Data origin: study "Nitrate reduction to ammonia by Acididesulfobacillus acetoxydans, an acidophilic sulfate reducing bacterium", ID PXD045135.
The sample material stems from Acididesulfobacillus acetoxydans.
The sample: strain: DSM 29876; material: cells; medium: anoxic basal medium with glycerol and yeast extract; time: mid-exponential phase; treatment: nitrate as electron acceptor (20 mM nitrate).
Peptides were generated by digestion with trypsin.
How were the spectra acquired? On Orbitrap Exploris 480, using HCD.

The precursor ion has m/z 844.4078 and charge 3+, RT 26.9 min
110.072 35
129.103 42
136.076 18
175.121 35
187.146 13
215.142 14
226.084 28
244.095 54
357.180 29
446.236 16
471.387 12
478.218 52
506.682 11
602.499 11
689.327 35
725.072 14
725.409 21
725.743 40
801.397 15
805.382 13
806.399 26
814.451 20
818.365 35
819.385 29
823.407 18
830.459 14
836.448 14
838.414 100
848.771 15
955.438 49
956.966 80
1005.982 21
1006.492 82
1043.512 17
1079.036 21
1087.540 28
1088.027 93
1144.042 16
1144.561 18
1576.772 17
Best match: no peptide assigned